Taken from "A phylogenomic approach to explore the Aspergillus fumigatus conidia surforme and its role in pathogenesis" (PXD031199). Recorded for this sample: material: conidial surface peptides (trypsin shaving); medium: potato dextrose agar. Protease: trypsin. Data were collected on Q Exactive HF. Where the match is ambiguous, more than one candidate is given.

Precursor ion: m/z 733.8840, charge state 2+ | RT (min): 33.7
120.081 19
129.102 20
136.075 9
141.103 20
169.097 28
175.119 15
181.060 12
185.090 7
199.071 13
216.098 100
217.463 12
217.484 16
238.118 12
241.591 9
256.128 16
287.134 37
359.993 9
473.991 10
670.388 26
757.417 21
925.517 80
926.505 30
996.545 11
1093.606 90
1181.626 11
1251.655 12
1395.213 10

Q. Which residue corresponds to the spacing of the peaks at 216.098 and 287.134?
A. The two peaks differ by 71.036; this matches alanine (A), residue mass 71.037.

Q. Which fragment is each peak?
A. 175.12 y1 +R, 670.39 y6, 757.42 y7 +S, 925.52 y9 +PA, 996.55 y10 +A, 1093.61 y11 +P, 1251.66 y13 +AS, 216.10 b2 +SQ, 287.13 b3 +A, 199.07 b2-NH3, 141.10 internal-PA-CO, 169.10 internal-PA, 238.12 internal-ASP-H2O, 256.13 internal-ASP

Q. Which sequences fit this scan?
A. SQASPAPASPVVAER 99%

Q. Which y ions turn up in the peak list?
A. y1, y6, y7, y9, y10, y11 and y13.